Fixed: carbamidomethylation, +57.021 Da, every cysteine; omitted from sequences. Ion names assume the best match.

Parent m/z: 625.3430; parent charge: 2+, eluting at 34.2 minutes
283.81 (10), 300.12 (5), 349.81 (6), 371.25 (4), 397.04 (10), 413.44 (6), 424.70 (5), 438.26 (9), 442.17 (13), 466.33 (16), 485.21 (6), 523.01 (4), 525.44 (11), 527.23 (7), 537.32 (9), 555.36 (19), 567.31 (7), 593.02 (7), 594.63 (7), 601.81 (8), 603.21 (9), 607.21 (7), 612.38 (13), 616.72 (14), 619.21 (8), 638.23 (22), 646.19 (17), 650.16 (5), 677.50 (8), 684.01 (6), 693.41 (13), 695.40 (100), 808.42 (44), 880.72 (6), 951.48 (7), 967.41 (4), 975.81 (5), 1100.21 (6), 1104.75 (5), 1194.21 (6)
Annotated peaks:
mz,ion
413.44,y3
638.23,y6
695.40,y7
808.42,y8
525.44,y11++
300.12,b3
371.25,b4
442.17,b5
555.36,b6
612.38,b7
677.50,y7-H2O
537.32,b6-H2O
527.23,a6
Best match: AEVAAIGPAGEHK
ID confidence: 99%
Lower-ranked matches: nothing close
Modified residues: none
Chemical formula: C54H88N16O18
Theoretical neutral mass: 1248.6463 Da
Share of listed intensity explained: 55%
Cleavages seen: 7 of 12
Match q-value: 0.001
Protein match: Tungsten-containing aldehyde:ferredoxin oxidoreductase (bamB, A0A975BT57)
Protein positions: 159-171

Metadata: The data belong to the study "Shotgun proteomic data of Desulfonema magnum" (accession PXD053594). The sample originates from Desulfonema magnum str. Montpellier. The sample: material: cells; medium: propionate; extract: whole-cell lysate, in-solution tryptic digest (shotgun). The peptides result from digestion with trypsin. The mass spectrometer used for acquisition was Bruker Daltonics amaZon series. Expect fragment mass errors of up to 0.5 m/z.